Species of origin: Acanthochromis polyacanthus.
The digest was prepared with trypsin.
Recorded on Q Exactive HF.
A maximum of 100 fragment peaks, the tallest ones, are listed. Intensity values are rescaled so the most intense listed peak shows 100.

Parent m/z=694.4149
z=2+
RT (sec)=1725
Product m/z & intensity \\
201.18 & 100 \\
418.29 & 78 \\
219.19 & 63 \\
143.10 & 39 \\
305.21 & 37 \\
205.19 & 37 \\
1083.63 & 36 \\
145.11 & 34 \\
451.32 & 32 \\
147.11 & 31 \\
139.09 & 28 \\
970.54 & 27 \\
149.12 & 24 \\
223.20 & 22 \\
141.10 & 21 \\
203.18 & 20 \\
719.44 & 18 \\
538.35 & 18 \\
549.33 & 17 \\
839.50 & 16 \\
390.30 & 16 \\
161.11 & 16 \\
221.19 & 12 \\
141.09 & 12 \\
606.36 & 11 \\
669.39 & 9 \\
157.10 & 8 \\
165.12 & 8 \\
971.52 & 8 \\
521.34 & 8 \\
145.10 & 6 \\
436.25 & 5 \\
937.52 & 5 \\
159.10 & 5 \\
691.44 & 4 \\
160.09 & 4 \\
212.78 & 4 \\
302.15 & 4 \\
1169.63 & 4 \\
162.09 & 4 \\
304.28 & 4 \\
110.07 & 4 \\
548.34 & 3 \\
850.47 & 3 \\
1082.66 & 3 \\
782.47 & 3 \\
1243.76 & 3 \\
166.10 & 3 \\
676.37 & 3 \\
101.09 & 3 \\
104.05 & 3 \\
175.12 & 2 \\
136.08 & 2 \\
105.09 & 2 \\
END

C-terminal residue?
Lysine, K.

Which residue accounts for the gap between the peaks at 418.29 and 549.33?
The gap equals 131.04 and corresponds to methionine (M), which has a residue mass of 131.04.

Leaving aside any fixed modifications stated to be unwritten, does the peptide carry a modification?
Yes, it bears an iTRAQ 8-plex tag on the N-terminus and an iTRAQ 8-plex tag on K7.

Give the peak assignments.
451.32 y1
538.35 y2
669.39 y3
782.47 y4
839.50 y5
970.54 y6
418.29 b1
549.33 b2
606.36 b3
719.44 b4
937.52 b6
390.30 a1
521.34 a2
691.44 a4
302.15 int. MGL
104.05 Imm-M
305.21 tag ion

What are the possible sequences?
[+304.2054]-IMGLMSK[+304.2054] - 0.99

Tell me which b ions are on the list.
b1, b2, b3, b4 and b6.

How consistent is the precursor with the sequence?
Expected m/z 694.4167; deviation -2.6 ppm.

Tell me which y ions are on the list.
y1, y2, y3, y4, y5 and y6.

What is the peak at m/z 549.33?
At m/z 549.33: b2, corresponding to the first 2 residues (IM), charge 1+.